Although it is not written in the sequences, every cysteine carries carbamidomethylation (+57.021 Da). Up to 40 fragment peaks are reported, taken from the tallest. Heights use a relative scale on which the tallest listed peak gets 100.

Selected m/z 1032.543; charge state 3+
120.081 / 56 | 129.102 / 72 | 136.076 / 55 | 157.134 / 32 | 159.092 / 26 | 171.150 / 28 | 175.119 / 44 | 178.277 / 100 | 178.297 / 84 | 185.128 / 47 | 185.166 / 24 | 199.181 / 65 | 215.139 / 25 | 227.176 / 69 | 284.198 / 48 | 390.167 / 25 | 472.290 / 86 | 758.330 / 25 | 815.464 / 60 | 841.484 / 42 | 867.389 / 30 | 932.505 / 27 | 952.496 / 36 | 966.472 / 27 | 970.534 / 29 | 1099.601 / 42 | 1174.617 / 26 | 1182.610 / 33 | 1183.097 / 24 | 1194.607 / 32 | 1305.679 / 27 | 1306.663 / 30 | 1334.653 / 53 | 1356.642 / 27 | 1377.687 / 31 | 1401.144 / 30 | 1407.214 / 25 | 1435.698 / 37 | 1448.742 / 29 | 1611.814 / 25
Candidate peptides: {"AIVLETSESDVKVLYADYGNIETLPLSR": "90%"}
Modifications: none | Chemical formula: C138H223N33O47 | Theoretical neutral mass: 3094.6074 Da | Share of listed intensity explained: 34% | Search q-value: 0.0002 | Protein's organism: Mus musculus
Identified fragments: 175.119 -> y1 | 472.290 -> y4 | 815.464 -> y7 | 1099.601 -> y10 | 1377.687 -> y12 | 1448.742 -> y13 | 1611.814 -> y14 | 185.128 -> b2 | 284.198 -> b3 | 1182.610 -> y21-H2O(2+) | 1183.097 -> y21-NH3(2+) | 157.134 -> a2 | 136.076 -> imm Y

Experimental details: Organism(s): Mus musculus. Sample details: material: chromatoid body from testis; genotype: control (Smg6 floxed, Ngn3-Cre negative); extract: DDX4 immunoprecipitation (chromatoid body isolation). Proteins were subjected to digestion with trypsin. Peptides were fragmented with HCD and the spectra were recorded on LTQ Orbitrap Elite.